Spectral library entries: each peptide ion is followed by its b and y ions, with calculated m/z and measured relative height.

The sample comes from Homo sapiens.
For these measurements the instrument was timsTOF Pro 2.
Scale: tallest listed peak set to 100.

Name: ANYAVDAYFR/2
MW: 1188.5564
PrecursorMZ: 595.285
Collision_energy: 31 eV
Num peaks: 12
349.151 25 b3
420.188 27 b4
485.251 30 y3
519.256 10 b5
556.288 39 y4
634.283 13 b6
671.315 75 y5
705.320 4 b7
770.383 100 y6
841.420 56 y7
1004.484 30 y8
1118.526 2 y9

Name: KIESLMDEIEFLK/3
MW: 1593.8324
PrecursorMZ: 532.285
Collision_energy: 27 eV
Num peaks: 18
242.186 23 b2
260.197 45 y2
371.229 55 b3
407.265 7 y3
447.234 43 y7 2+
458.261 33 b4
536.308 98 y4
569.297 33 y9 2+
571.345 100 b5
649.392 78 y5
702.385 51 b6
778.435 33 y6
817.412 5 b7
893.461 83 y7
946.455 14 b8
1024.502 17 y8
1059.539 14 b9
1188.582 17 b10

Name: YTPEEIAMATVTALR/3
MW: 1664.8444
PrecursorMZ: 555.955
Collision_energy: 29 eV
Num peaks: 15
265.118 32 b2
288.203 34 y2
359.240 32 y3
460.288 95 y4
559.356 100 y5
660.404 39 y6
701.374 60 y13 2+
731.441 72 y7
733.340 27 b6
804.377 40 b7
862.482 36 y8
933.519 23 y9
935.418 27 b8
1006.455 28 b9
1046.603 15 y10

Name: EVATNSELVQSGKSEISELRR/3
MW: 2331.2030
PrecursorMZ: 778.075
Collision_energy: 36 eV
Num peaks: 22
229.118 54 b2
300.155 51 b3
330.693 46 y5 2+
401.203 33 b4
495.272 48 y8 2+
515.246 54 b5
559.320 59 y9 2+
602.278 40 b6
631.347 41 y11 2+
695.376 79 y12 2+
731.321 53 b7
744.910 32 y13 2+
780.381 40 b15 2+
801.452 77 y14 2+
844.405 9 b8
865.973 62 y15 2+
909.489 37 y16 2+
966.511 49 y17 2+
1017.035 47 y18 2+
1052.553 100 y19 2+
1071.532 22 b10
1102.088 9 y20 2+

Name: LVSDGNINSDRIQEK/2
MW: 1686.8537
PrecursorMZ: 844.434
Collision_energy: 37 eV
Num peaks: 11
517.298 32 y4
673.399 35 y5
813.410 61 b8
875.458 69 y7
989.501 78 y8
1015.469 42 b10
1102.585 29 y9
1171.570 38 b11
1273.650 100 y11
1284.654 57 b12
1475.708 79 y13

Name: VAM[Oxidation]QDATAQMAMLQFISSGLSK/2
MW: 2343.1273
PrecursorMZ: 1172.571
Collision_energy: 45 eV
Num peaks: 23
234.145 100 y2
404.250 64 y4
446.207 11 b4
491.282 47 y5
561.234 92 b5
578.314 96 y6
632.271 46 b6
691.398 59 y7
733.319 47 b7
804.356 41 b8
838.467 43 y8
932.414 44 b9
966.525 42 y9
1063.455 50 b10
1079.609 30 y10
1134.492 23 b11
1210.650 10 y11
1265.532 20 b12
1281.687 24 y12
1378.616 10 b13
1412.728 38 y13
1506.675 11 b14
1611.823 33 y15

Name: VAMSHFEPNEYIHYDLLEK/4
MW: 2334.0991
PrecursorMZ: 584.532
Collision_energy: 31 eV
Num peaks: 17
459.240 48 y7 2+
502.324 66 y4
597.314 38 y9 2+
617.350 43 y5
673.313 100 b6
718.856 25 y11 2+
767.383 49 y12 2+
780.414 53 y6
802.355 26 b7
905.438 17 y14 2+
917.399 28 b15 2+
917.473 37 y7
973.968 24 y15 2+
1017.484 37 y16 2+
1030.483 15 b17 2+
1030.557 38 y8
1193.620 19 y9

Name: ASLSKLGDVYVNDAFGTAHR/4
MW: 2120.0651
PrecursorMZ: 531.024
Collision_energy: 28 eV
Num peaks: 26
312.178 11 y2
344.680 10 y6 2+
383.215 12 y3
436.248 28 b9 2+
484.263 30 y4
487.287 23 b5
494.733 47 y9 2+
517.779 48 b10 2+
541.284 100 y5
544.268 28 y10 2+
600.372 20 b6
625.799 69 y11 2+
657.393 43 b7
688.353 62 y6
732.847 13 y13 2+
759.390 29 y7
761.358 34 y14 2+
772.420 24 b8
817.900 26 y15 2+
871.488 29 b9
874.417 35 y8
925.463 34 y17 2+
988.460 25 y9
1034.552 19 b10
1087.528 26 y10
1362.690 11 b13

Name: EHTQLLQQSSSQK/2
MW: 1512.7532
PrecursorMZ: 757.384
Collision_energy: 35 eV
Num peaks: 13
267.109 80 b2
368.156 90 b3
496.215 42 b4
536.267 61 y5
609.299 21 b5
664.326 75 y6
722.383 44 b6
792.385 100 y7
850.442 69 b7
905.469 53 y8
1018.553 48 y9
1146.611 36 y10
1247.659 44 y11

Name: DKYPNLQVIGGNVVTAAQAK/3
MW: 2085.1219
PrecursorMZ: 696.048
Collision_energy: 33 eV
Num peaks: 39
244.129 33 b2
295.169 16 y6 2+
346.208 11 y3
366.190 21 b6 2+
407.193 12 b3
417.246 23 y4
430.219 43 b7 2+
479.753 22 b8 2+
479.769 23 y10 2+
488.283 22 y5
504.245 14 b4
536.295 15 b9 2+
564.806 27 b10 2+
564.822 13 y12 2+
589.330 70 y6
614.356 20 y13 2+
618.288 31 b5
650.338 19 b12 2+
678.386 13 y14 2+
688.399 100 y7
699.872 30 b13 2+
731.372 5 b6
749.407 15 b14 2+
787.467 16 y8
799.930 21 b15 2+
840.476 26 y17 2+
859.431 32 b7
901.510 18 y9
958.499 49 b8
958.532 9 y10
970.515 3 b19 2+
1015.553 54 y11
1071.583 18 b9
1128.605 19 b10
1128.637 7 y12
1185.626 6 b11
1227.706 16 y13
1299.669 18 b12
1497.806 15 b14

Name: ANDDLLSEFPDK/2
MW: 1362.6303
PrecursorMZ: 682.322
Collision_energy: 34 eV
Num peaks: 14
301.114 30 b3
359.193 53 y3
416.141 41 b4
506.261 33 y4
529.225 17 b5
635.304 15 y5
642.309 27 b6
722.336 66 y6
835.420 81 y7
858.384 24 b8
948.504 100 y8
1005.452 14 b9
1063.531 41 y9
1178.558 40 y10

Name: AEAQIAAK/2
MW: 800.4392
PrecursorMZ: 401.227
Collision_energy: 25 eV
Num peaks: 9
201.087 87 b2
272.124 44 b3
289.187 70 y3
400.183 67 b4
402.271 74 y4
530.330 51 y5
584.304 52 b6
601.367 100 y6
730.409 96 y7

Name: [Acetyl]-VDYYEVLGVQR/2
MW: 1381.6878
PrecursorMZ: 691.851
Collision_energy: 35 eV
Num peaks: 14
257.113 38 b2
402.246 29 y3
420.177 94 b3
459.267 68 y4
572.352 59 y5
583.240 68 b4
671.420 19 y6
712.282 32 b5
800.462 100 y7
811.351 28 b6
924.435 15 b7
963.526 35 y8
1126.589 15 y9
1241.616 25 y10

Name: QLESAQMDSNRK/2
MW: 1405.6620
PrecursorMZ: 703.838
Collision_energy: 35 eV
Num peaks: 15
242.150 66 b2
371.193 81 b3
417.257 60 y3
458.225 58 b4
504.289 31 y4
619.316 46 y5
657.320 70 b6
750.356 49 y6
788.361 47 b7
878.415 33 y7
903.388 34 b8
949.452 35 y8
990.420 48 b9
1036.484 26 y9
1165.527 100 y10